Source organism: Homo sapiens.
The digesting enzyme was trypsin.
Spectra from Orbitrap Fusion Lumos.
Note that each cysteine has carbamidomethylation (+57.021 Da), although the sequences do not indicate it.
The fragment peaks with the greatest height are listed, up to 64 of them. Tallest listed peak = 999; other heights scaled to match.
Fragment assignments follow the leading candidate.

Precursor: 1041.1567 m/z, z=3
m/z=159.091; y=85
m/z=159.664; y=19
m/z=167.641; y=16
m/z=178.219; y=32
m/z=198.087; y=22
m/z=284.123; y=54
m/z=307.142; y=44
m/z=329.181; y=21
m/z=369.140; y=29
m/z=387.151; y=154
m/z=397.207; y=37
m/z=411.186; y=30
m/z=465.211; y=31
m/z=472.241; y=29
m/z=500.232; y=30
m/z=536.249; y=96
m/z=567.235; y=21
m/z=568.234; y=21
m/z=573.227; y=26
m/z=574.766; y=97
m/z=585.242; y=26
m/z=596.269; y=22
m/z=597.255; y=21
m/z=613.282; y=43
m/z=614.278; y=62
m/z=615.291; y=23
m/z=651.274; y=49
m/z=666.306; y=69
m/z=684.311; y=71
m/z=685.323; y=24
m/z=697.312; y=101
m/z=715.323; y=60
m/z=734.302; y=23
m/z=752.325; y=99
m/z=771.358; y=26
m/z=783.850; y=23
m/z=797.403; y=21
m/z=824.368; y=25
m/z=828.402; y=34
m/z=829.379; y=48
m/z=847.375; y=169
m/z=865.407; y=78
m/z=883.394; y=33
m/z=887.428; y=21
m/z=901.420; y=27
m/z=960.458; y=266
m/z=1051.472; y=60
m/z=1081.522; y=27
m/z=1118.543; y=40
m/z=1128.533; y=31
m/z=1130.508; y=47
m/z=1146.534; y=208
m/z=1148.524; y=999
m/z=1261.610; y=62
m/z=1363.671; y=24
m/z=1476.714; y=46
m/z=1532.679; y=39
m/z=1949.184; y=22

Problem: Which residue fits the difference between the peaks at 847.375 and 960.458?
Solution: A difference of 113.083 is observed; it matches leucine or isoleucine (L/I), residue mass 113.084.

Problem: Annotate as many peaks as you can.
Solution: 307.142 = y2 +CK, 465.211 = y4 +SA, 536.249 = y5 +A, 651.274 = y6 +D, 752.325 = y7 +T, 865.407 = y8 +L, 1051.472 = y10 +GE, 1148.524 = y11 +P, 574.766 = y11++, 1261.610 = y12 +I, 1476.714 = y14 +NT, 411.186 = b3 +ICH, 585.242 = b5 +SS, 684.311 = b6 +V, 847.375 = b7 +Y, 960.458 = b8 +I, 1146.534 = b9 +W, 1532.679 = b13, 1130.508 = y11-H2O, 887.428 = y17-H2O++, 567.235 = b5-H2O, 284.123 = b5-H2O++, 666.306 = b6-H2O, 1128.533 = b9-H2O, 1118.543 = a9, 329.181 = internal INT, 387.151 = internal PSSD, 397.207 = internal IPGE, 500.232 = internal PSSDI, 613.282 = internal PGELTD, 614.278 = internal PSSDIN, 159.091 = imm W

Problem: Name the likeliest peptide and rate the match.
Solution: ICHSSVYIWPSSDINTIPGELTDASACK
Certainty: 99%

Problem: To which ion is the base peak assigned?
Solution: Peak m/z 1148.524 -> y11: the last 11 residues (PGELTDASACK), charge 1+.

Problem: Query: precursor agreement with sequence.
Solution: Calculated m/z: 1041.1584; error: -1.6 ppm.

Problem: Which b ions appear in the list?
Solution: b3, b5, b6, b7, b8, b9 and b13.